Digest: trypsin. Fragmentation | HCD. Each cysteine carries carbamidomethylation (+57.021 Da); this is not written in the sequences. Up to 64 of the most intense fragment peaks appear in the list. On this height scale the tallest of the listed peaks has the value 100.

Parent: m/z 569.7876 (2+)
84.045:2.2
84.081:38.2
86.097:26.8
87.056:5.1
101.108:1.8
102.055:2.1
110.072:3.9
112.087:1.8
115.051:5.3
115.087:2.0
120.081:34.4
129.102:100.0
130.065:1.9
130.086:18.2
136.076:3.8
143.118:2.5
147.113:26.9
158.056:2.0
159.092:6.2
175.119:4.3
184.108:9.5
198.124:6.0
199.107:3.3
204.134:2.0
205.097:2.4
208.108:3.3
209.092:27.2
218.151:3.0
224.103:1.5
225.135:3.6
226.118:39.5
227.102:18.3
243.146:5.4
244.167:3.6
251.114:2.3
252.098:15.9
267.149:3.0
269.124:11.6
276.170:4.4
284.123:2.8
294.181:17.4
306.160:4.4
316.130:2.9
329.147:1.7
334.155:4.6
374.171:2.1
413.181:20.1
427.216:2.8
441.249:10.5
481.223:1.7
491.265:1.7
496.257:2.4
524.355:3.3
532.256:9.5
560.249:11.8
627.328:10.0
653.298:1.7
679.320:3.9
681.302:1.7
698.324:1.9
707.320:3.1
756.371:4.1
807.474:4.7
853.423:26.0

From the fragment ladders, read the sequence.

The precursor at m/z 569.7876, charge 2+, has a neutral mass of 1137.561 Da.

Stepping through the y ions from the C-terminus, beginning from water plus a proton (19.018):
y1 147.113: +128.095 = K
y2 294.181: +147.068 = F
y3 441.249: +147.068 = F
y4 627.328: +186.079 = W
y5 756.371: +129.043 = E
y6 853.423: +97.052 = P
Subtracting the last y ion from MH+: 285.14 = perhaps E + R, or V + W (order unknown)

b ladder from the N-terminus, baseline proton = 1.007:
b1 158.056: +157.049 = N with the terminal +43.01
b? 698.324: +540.268 = an unassigned stretch
From the final b ion to the full peptide (MH+, water subtracted): 422.23 = an unassigned stretch

From b 158.056, y 853.423 and the neutral mass: 128.10 = K

Peptide matched to the spectrum: [+43.0058]-NKPEWFFK, computed mass 1137.561 Da.

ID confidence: confident
Fragment annotation: 84.045 [imm. E-H2O], 84.081 [imm. K-NH3], 87.056 [imm. N], 101.108 [imm. K], 102.055 [imm. E], 120.081 [imm. F], 129.102 [y1-H2O], 130.086 [y1-NH3], 147.113 [y1], 158.056 [b1], 159.092 [imm. W], 269.124 [b2-NH3], 276.170 [y2-H2O], 294.181 [y2], 413.181 [PEW internal], 427.216 [y6++], 441.249 [y3], 481.223 [WFF internal], 491.265 [y7++], 560.249 [PEWF internal], 627.328 [y4], 681.302 [b5-NH3], 698.324 [b5], 707.320 [PEWFF internal], 756.371 [y5], 853.423 [y6]